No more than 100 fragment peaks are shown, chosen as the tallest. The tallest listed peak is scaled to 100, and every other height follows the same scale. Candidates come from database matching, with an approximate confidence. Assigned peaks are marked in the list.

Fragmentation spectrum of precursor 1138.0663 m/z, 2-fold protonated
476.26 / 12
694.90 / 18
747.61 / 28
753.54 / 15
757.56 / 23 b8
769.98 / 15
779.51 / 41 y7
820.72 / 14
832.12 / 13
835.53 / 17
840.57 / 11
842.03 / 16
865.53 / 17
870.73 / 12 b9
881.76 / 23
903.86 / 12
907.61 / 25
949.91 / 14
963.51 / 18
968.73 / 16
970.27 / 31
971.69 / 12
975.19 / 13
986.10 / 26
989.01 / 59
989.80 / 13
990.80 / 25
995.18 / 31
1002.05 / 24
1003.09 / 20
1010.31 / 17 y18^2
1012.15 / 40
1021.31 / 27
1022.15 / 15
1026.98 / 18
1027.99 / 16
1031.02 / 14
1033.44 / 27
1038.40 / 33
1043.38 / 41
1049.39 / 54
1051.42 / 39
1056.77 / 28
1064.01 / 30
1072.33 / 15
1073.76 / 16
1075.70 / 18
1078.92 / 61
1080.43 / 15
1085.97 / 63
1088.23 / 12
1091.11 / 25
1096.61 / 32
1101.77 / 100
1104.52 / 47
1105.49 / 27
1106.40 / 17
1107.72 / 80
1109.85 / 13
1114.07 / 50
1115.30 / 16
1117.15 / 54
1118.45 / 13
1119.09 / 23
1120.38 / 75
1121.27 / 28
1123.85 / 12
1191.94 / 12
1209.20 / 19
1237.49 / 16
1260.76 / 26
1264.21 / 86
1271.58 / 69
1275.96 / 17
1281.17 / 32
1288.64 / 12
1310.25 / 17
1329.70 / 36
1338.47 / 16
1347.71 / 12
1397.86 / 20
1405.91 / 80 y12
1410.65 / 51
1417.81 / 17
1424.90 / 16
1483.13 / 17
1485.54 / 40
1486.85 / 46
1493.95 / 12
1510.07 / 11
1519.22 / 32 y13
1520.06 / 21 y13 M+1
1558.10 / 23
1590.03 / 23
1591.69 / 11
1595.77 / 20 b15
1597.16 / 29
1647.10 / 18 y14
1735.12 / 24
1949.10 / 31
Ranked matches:
- AANATISQLGQDYYVSVEAFK, 0.90
Precursor error: +0.5 ppm; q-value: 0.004; Neutral mass: 2274.118 Da; Order not shown by the fragments: A1-N3, A4-S7, G10-Y14, S16-K21

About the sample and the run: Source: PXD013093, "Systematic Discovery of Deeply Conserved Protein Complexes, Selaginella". In terms of species, the sample is from Selaginella moellendorffii. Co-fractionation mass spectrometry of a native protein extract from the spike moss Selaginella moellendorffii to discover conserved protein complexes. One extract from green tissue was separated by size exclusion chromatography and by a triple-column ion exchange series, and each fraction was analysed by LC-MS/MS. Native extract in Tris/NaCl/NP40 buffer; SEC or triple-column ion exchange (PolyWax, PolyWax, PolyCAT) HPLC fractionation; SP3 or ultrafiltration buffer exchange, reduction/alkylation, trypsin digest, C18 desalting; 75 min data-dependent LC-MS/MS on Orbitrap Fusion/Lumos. Recorded for this sample: run type: fraction series; material: green tissue; extract: native protein extract, size exclusion chromatography; fraction: SEC fraction 40. The protease used was trypsin. The measurements were made on Orbitrap Fusion Lumos. Fragment masses are of low resolution, good to about 0.5 m/z.